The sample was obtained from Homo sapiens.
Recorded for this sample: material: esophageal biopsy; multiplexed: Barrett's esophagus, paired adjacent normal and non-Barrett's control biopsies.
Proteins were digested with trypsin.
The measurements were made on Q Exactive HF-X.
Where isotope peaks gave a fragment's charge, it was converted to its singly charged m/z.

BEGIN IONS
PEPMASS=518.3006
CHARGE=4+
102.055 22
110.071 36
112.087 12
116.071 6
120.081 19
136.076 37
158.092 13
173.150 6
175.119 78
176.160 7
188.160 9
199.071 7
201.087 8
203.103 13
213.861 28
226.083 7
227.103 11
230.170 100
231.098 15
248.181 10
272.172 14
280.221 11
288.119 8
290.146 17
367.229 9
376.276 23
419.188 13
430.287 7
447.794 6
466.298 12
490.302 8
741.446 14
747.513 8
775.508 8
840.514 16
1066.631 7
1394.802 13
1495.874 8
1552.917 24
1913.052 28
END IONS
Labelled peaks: 175.119 = y1 | 290.146 = y2 | 419.188 = y3 | 775.508 = b3 | 490.302 = b5(2+) | 1066.631 = b6 | 158.092 = y1-17 | 747.513 = a3 | 102.055 = E immonium | 112.087 = R-17 immonium | 120.081 = F immonium | 230.170 = cleaved tag
Peptide call: (tmt)-K(tmt)TSFGSLK(tmt)DEDR
Certainty: very strong
Formula: C82[13C]12H155N20[15N]3O28; Calculated mass: 2069.1726 Da; Precursor error: +0.4 ppm; Matched intensity: 44%; Taxon: Homo sapiens; Neutral mass: 2069.173 Da; Order not shown by the fragments: K1-S3, F4-G5, L7-D9